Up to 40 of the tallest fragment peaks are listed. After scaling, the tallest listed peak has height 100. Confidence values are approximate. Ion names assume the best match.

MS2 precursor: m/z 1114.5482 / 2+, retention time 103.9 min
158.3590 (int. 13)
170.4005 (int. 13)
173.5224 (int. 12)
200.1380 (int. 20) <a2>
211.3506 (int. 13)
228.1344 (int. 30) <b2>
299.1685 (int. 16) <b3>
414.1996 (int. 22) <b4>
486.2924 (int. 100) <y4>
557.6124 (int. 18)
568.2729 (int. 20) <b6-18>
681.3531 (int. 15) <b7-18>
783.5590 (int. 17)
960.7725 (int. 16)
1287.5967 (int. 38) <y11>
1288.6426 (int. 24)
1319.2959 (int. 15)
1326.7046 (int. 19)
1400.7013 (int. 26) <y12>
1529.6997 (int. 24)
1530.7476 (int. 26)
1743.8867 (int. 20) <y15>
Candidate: NLADATIEINTDDNLEPELK, 90%
Chemical formula: C94H154N24O38 | Theoretical neutral mass: 2227.0856 Da | Explained intensity: 59% | Bonds covered: 7 of 19 | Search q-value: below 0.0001 | Source protein: von Willebrand factor A domain-containing protein 8 (VWA8, A3KMH1) | Position in protein: 701-720 | Protein's organism: Homo sapiens | Measured neutral mass: 2227.082 Da | Order not fixed by the main ion series: N1-L2, T6-E8, N10-E16, P17-K20

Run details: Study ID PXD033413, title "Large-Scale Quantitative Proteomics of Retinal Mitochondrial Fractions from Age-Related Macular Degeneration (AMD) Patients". The sample was sourced from Homo sapiens. Recorded for this sample: material: retinal pigment epithelium, organelle-enriched fraction; clinical group: early AMD (Minnesota Grading System stage 2). Cleaved with trypsin. Mass spectrometer used: Orbitrap Fusion Lumos.